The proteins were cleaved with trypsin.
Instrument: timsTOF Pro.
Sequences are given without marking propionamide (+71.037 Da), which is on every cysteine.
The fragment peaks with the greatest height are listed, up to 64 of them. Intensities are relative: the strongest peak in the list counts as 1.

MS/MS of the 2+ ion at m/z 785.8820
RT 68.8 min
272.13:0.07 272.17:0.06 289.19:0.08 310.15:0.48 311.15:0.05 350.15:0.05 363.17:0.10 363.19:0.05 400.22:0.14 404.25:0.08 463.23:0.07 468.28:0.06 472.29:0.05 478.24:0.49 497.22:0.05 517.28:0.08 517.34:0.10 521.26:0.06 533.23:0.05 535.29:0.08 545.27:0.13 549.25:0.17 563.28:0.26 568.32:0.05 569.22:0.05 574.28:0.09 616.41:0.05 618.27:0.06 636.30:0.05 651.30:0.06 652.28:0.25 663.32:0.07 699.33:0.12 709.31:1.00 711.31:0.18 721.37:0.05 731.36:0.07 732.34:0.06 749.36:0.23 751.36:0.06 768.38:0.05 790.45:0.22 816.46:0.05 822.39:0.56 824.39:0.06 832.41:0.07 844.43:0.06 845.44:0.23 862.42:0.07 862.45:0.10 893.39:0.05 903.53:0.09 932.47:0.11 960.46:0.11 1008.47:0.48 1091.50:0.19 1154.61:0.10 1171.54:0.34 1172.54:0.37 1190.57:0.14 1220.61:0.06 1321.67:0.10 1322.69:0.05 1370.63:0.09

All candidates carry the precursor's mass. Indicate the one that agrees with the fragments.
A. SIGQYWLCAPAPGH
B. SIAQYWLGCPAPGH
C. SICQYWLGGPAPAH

(B)

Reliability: 99%
Annotated peaks:
m/z 310.15: y3
m/z 350.15: internal YW
m/z 363.17: internal AQY
m/z 400.22: b4
m/z 478.24: y5
m/z 535.29: a5
m/z 545.27: b5-H2O
m/z 549.25: internal AQYW
m/z 563.28: b5
m/z 652.28: y6
m/z 709.31: y7
m/z 721.37: a6
m/z 731.36: b6-H2O
m/z 732.34: b6-NH3
m/z 749.36: b6
m/z 822.39: y8
m/z 844.43: b7-H2O
m/z 862.45: b7
m/z 1008.47: y9
m/z 1171.54: y10
m/z 1172.54: y10 isotope
m/z 1190.57: b10
m/z 1370.63: y12